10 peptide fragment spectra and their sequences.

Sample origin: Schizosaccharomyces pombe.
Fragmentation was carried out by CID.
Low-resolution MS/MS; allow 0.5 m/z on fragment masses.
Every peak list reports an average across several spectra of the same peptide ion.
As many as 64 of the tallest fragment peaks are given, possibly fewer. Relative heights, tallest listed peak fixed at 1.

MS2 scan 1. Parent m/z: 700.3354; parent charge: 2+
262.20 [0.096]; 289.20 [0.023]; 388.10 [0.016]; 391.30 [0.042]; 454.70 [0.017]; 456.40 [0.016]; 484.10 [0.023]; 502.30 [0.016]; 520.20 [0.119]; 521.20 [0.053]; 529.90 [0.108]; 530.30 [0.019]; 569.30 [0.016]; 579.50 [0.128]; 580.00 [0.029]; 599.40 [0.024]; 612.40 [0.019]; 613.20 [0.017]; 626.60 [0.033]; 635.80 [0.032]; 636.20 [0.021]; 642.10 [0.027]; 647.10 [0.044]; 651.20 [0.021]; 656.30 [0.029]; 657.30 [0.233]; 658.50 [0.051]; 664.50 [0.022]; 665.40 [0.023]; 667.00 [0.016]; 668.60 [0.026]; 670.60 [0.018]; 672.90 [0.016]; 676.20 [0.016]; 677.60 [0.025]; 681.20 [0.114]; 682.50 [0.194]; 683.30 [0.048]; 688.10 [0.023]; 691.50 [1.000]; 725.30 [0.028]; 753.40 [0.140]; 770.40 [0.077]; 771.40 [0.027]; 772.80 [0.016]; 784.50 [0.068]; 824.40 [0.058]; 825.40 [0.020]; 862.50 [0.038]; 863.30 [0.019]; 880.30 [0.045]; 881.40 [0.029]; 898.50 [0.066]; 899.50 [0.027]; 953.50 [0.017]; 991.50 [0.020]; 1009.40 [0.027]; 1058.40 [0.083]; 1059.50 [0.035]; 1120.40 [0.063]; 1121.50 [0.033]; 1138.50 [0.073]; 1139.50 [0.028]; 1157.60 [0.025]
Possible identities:
  ELVC(cam)QIHEESR, 99%
PTMs: carbamidomethylation on C4
Molecular formula: C57H94N18O21S
Cleavages seen: 9 of 10
Interpreted peaks: 262.20 = y2, 391.30 = y3, 520.20 = y4, 521.20 = y4 isotope, 529.90 = y8 2+, 579.50 = y9 2+, 635.80 = y10 2+, 657.30 = y5, 691.50 = precursor-H2O 2+, 725.30 = b6-H2O, 753.40 = y6-NH3, 770.40 = y6, 771.40 = y6 isotope, 862.50 = b7-H2O, 898.50 = y7, 899.50 = y7 isotope, 991.50 = b8-H2O, 1009.40 = b8, 1058.40 = y8, 1059.50 = y8 isotope, 1138.50 = b9, 1157.60 = y9

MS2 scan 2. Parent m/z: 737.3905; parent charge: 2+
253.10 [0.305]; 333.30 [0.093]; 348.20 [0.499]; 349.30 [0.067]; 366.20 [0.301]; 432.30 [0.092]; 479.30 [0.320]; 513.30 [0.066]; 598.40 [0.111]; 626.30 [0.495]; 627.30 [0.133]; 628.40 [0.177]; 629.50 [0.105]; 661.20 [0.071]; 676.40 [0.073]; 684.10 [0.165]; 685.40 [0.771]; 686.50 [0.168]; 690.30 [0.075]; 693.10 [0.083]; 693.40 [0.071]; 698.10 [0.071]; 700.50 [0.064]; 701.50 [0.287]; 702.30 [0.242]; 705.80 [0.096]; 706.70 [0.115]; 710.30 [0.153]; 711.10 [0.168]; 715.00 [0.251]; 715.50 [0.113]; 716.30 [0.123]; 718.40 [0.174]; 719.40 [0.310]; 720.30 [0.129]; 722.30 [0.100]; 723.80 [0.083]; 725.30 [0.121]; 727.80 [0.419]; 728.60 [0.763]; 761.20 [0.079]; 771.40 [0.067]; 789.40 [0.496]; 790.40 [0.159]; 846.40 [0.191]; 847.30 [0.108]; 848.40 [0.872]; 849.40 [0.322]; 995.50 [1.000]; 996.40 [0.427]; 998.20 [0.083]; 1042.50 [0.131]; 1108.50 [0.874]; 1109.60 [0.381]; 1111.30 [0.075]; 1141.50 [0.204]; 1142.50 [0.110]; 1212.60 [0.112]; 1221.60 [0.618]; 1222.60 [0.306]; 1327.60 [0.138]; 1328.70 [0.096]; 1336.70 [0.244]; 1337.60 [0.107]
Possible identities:
  HDILFYGPVVADK, 99%
PTMs: none
Molecular formula: C70H104N16O19
Cleavages seen: 11 of 12
Interpreted peaks: 253.10 = b2, 333.30 = y3, 348.20 = b3-H2O, 366.20 = b3, 432.30 = y4, 479.30 = b4, 513.30 = y5-H2O, 598.40 = a5, 626.30 = b5, 627.30 = b5 isotope, 628.40 = y6, 685.40 = y7, 686.50 = y7 isotope, 728.60 = precursor-H2O 2+, 771.40 = b6-H2O, 789.40 = b6, 790.40 = b6 isotope, 846.40 = b7, 847.30 = b7 isotope, 848.40 = y8, 849.40 = y8 isotope, 995.50 = y9, 996.40 = y9 isotope, 1042.50 = b9, 1108.50 = y10, 1109.60 = y10 isotope, 1141.50 = b10, 1142.50 = b10 isotope, 1212.60 = b11, 1221.60 = y11, 1222.60 = y11 isotope, 1327.60 = b12, 1328.70 = b12 isotope, 1336.70 = y12, 1337.60 = y12 isotope

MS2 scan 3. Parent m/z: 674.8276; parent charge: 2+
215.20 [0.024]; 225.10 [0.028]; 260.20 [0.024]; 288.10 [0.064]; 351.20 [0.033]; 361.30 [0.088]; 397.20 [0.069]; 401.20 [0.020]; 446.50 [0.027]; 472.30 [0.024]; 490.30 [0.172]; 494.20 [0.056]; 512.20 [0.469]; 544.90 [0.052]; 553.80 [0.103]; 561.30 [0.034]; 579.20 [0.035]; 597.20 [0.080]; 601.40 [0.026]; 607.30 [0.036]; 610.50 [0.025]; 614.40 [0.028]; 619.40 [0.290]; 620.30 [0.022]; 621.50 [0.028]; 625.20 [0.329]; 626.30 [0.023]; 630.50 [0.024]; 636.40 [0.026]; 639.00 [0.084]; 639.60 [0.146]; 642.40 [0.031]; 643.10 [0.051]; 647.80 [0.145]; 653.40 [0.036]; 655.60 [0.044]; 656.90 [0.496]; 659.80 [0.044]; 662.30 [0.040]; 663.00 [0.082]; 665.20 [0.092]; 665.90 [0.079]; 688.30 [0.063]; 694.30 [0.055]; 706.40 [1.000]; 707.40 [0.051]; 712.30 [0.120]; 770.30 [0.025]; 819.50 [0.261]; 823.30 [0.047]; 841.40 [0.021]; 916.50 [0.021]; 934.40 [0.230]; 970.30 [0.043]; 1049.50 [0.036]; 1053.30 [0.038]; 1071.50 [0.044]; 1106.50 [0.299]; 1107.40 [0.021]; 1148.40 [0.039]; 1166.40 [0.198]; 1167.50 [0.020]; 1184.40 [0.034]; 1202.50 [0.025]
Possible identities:
  EIGDDLSEETIK, 99%
PTMs: none
Molecular formula: C56H93N13O25
Cleavages seen: 10 of 11
Interpreted peaks: 215.20 = a2, 225.10 = b2-H2O, 260.20 = y2, 361.30 = y3, 397.20 = b4-H2O, 472.30 = y4-H2O, 490.30 = y4, 512.20 = b5-H2O, 553.80 = y10 2+, 619.40 = y5, 620.30 = y5 isotope, 665.90 = precursor-H2O 2+, 688.30 = y6-H2O, 706.40 = y6, 707.40 = y6 isotope, 712.30 = b7-H2O, 819.50 = y7, 841.40 = b8-H2O, 916.50 = y8-H2O, 934.40 = y8, 1049.50 = y9, 1071.50 = b10-H2O, 1106.50 = y10, 1107.40 = y10 isotope, 1202.50 = b11

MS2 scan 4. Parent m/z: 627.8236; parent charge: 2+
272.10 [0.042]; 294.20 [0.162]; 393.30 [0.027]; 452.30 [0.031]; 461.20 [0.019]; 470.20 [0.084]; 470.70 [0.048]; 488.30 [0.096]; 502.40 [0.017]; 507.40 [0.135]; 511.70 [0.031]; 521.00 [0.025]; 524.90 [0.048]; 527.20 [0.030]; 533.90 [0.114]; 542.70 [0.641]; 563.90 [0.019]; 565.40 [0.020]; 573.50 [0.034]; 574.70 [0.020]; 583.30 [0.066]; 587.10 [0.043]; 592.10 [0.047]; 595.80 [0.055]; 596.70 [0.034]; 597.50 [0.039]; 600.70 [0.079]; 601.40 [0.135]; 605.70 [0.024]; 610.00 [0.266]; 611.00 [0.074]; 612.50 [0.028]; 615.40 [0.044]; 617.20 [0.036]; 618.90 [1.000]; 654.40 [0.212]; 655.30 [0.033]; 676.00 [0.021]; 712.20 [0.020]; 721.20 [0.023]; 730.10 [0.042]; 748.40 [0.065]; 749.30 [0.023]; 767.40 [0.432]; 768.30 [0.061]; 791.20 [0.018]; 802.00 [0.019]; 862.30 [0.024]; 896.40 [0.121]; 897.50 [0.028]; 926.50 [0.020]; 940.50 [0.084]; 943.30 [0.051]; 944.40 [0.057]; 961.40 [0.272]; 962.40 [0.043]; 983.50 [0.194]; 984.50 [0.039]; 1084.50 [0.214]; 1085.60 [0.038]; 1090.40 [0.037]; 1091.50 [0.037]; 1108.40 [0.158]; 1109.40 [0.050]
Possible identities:
  AVTSEIM(ox)NVFK, 99%
PTMs: oxidation on M7
Molecular formula: C55H91N13O18S
Cleavages seen: 9 of 10
Interpreted peaks: 272.10 = b3, 294.20 = y2, 393.30 = y3, 470.20 = b5-H2O, 488.30 = b5, 507.40 = y4, 533.90 = y9-H2O 2+, 542.70 = y9 2+, 601.40 = b6, 618.90 = precursor-H2O 2+, 654.40 = y5, 655.30 = y5 isotope, 748.40 = b7, 749.30 = b7 isotope, 767.40 = y6, 768.30 = y6 isotope, 862.30 = b8, 896.40 = y7, 897.50 = y7 isotope, 944.40 = b9-NH3, 961.40 = b9, 962.40 = b9 isotope, 983.50 = y8, 984.50 = y8 isotope, 1084.50 = y9, 1085.60 = y9 isotope, 1090.40 = b10-H2O, 1091.50 = b10-NH3, 1108.40 = b10, 1109.40 = b10 isotope

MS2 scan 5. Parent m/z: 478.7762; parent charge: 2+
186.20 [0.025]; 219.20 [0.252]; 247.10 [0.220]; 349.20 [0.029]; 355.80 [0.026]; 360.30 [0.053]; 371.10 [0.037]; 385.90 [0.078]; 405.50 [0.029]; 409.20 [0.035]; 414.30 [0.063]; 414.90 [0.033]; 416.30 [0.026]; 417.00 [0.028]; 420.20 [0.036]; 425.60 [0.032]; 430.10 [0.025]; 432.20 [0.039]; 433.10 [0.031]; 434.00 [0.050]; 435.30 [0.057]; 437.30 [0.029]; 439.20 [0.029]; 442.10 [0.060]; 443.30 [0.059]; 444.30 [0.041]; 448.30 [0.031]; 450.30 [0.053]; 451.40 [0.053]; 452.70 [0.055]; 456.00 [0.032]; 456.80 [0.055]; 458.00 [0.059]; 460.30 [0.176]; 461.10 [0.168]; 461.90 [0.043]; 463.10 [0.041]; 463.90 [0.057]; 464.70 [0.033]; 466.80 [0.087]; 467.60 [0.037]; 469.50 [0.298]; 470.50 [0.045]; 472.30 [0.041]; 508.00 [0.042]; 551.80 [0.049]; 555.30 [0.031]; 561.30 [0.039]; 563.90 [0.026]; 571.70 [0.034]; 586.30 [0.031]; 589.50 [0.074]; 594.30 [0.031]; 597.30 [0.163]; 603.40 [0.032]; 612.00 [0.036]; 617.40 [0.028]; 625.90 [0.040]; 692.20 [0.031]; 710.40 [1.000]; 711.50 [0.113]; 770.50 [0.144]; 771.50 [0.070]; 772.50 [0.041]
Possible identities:
  FVLFTTTK, 99%
PTMs: none
Molecular formula: C47H73N9O12
Cleavages seen: 4 of 7
Interpreted peaks: 219.20 = a2, 247.10 = b2, 349.20 = y3, 360.30 = b3, 432.20 = y4-H2O, 450.30 = y4, 597.30 = y5, 710.40 = y6, 711.50 = y6 isotope

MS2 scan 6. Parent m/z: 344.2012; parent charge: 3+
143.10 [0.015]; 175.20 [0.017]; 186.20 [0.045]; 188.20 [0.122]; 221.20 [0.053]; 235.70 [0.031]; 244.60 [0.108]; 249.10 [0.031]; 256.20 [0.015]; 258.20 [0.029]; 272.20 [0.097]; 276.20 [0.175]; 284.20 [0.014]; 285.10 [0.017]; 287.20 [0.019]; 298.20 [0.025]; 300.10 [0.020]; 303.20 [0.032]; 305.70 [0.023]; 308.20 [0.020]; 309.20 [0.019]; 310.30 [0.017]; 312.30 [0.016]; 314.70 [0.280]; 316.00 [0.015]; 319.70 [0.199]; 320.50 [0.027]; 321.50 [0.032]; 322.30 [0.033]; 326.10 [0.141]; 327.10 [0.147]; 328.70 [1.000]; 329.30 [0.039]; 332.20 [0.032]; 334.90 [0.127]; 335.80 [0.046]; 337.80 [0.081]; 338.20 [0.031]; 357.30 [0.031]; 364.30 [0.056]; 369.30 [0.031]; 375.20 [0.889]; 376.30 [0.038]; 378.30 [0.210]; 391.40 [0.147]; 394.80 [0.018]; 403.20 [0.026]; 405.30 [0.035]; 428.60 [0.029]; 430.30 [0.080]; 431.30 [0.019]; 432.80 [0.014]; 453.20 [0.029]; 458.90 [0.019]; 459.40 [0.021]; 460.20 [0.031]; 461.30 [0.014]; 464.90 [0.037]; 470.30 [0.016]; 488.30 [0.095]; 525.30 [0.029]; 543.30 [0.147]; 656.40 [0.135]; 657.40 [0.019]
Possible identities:
  GKEDLLVTR, 99%
PTMs: none
Molecular formula: C44H79N13O15
Cleavages seen: 5 of 8
Interpreted peaks: 186.20 = b2, 188.20 = y3 2+, 244.60 = y4 2+, 258.20 = y2-H2O, 272.20 = b5 2+, 276.20 = y2, 298.20 = b3-NH3, 328.70 = b6 2+, 357.30 = y3-H2O, 375.20 = y3, 376.30 = y3 isotope, 378.30 = b7 2+, 430.30 = b4, 431.30 = b4 isotope, 488.30 = y4, 525.30 = b5-H2O, 543.30 = b5, 656.40 = b6, 657.40 = b6 isotope

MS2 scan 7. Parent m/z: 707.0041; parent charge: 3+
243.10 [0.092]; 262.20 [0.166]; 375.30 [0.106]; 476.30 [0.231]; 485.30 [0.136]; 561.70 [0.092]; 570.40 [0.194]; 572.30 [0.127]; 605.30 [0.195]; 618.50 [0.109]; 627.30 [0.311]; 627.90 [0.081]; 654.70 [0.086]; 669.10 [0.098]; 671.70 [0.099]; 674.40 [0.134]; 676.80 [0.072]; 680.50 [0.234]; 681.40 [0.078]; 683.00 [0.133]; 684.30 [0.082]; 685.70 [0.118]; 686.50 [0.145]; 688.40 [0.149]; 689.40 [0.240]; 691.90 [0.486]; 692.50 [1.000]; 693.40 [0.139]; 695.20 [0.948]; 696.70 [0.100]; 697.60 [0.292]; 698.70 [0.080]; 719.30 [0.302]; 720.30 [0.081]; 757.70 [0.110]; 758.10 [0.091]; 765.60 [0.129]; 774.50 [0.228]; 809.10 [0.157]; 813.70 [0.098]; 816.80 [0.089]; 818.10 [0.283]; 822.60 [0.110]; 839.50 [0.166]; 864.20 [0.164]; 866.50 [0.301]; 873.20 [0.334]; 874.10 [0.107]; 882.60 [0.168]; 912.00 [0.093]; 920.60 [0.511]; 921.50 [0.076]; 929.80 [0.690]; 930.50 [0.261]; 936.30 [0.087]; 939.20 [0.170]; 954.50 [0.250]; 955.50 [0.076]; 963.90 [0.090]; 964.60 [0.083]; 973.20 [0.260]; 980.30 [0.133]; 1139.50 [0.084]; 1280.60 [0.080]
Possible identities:
  IEIESFFNGQDFSETLSR, 99%
PTMs: none
Molecular formula: C94H139N23O33
Cleavages seen: 15 of 17
Interpreted peaks: 243.10 = b2, 262.20 = y2, 375.30 = y3, 476.30 = y4, 485.30 = b4, 570.40 = y10 2+, 572.30 = b5, 605.30 = y5, 618.50 = y11-H2O 2+, 627.30 = y11 2+, 674.40 = y6-H2O, 691.90 = y12-H2O 2+, 692.50 = y6, 693.40 = y6 isotope, 719.30 = b6, 720.30 = b6 isotope, 758.10 = b13 2+, 774.50 = y13 2+, 809.10 = y14-H2O 2+, 818.10 = y14 2+, 822.60 = b14 2+, 839.50 = y7, 866.50 = b7, 873.20 = b15 2+, 882.60 = y15 2+, 920.60 = b16-H2O 2+, 929.80 = b16 2+, 939.20 = y16 2+, 954.50 = y8, 955.50 = y8 isotope, 973.20 = b17 2+, 1139.50 = y10, 1280.60 = b11

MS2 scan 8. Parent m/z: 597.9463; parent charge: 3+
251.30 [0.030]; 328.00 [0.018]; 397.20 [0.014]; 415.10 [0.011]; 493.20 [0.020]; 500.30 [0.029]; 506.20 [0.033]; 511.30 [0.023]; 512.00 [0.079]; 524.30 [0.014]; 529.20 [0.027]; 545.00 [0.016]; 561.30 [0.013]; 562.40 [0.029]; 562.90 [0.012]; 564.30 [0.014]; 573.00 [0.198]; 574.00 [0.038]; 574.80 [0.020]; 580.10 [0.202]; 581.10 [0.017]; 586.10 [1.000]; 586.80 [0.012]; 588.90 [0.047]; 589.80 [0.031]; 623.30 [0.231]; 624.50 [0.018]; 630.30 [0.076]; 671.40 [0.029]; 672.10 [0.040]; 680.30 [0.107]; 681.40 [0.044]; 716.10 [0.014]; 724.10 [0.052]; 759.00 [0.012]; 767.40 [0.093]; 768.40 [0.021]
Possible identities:
  EESSNTPSTETQPEKK, 90%
PTMs: none
Molecular formula: C72H118N20O33
Cleavages seen: 6 of 15
Interpreted peaks: 251.30 = y4 2+, 529.20 = b5-H2O, 573.00 = y10 2+, 623.30 = y11 2+, 630.30 = b6-H2O, 680.30 = y12 2+, 724.10 = y13 2+, 767.40 = y14 2+

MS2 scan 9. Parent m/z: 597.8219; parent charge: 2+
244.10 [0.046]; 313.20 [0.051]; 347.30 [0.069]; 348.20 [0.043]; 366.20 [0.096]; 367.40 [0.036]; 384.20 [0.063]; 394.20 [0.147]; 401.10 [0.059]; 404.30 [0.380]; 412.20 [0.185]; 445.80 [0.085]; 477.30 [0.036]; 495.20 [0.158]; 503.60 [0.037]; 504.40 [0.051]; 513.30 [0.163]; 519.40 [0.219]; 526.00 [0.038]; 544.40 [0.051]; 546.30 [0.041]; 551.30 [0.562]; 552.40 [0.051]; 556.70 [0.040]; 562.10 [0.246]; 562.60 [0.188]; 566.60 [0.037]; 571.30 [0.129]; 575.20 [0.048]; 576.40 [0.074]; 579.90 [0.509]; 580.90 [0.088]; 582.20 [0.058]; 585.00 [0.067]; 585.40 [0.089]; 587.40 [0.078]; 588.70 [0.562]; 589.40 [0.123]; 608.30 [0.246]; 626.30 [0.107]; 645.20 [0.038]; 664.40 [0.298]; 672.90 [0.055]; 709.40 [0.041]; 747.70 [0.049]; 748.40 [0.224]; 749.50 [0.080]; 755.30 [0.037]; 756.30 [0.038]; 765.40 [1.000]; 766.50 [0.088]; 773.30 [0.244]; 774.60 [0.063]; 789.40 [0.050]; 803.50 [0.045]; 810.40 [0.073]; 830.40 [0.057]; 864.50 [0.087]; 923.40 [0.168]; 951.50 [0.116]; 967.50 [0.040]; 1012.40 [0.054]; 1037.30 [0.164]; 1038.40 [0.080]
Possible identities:
  ENSVTLFGSIK, 99%
PTMs: none
Molecular formula: C53H87N13O18
Cleavages seen: 7 of 10
Interpreted peaks: 244.10 = b2, 313.20 = b3-H2O, 347.30 = y3, 404.30 = y4, 412.20 = b4-H2O, 513.30 = b5-H2O, 551.30 = y5, 552.40 = y5 isotope, 588.70 = precursor-H2O 2+, 626.30 = b6-H2O, 664.40 = y6, 748.40 = y7-NH3, 749.50 = y7-NH3 isotope, 765.40 = y7, 766.50 = y7 isotope, 773.30 = b7-H2O, 830.40 = b8-H2O, 864.50 = y8, 951.50 = y9

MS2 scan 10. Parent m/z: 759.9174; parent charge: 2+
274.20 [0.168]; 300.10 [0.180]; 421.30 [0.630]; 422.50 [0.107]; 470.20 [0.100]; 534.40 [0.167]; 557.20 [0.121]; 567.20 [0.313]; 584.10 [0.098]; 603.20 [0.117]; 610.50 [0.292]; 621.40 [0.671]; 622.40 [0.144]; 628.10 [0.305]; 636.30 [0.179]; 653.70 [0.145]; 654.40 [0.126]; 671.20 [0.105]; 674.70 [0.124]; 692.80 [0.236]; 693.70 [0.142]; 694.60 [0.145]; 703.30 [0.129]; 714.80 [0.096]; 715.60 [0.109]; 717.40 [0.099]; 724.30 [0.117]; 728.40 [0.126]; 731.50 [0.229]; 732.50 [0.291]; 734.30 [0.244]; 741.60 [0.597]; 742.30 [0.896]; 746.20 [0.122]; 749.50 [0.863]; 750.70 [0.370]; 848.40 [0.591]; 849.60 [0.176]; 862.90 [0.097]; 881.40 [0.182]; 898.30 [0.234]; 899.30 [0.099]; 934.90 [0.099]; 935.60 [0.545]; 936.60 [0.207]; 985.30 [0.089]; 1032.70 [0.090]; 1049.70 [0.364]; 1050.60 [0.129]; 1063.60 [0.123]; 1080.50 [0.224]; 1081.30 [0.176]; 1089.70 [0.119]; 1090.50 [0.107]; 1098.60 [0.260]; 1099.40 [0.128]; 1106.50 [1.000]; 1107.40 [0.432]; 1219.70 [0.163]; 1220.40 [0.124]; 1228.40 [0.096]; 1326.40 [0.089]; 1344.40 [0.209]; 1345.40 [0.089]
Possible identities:
  IGELGNSVQSLFVR, 99%
PTMs: none
Molecular formula: C67H111N19O21
Cleavages seen: 10 of 13
Interpreted peaks: 274.20 = y2, 300.10 = b3, 421.30 = y3, 470.20 = b5, 534.40 = y4, 567.20 = b6-NH3, 584.10 = b6, 610.50 = y11 2+, 621.40 = y5, 622.40 = y5 isotope, 654.40 = b7-NH3, 671.20 = b7, 731.50 = y6-H2O, 732.50 = y6-NH3, 749.50 = y6, 848.40 = y7, 849.60 = y7 isotope, 881.40 = b9-NH3, 898.30 = b9, 899.30 = b9 isotope, 935.60 = y8, 936.60 = y8 isotope, 1049.70 = y9, 1050.60 = y9 isotope, 1080.50 = b11-H2O, 1081.30 = b11-H2O isotope, 1098.60 = b11, 1099.40 = b11 isotope, 1106.50 = y10, 1107.40 = y10 isotope, 1219.70 = y11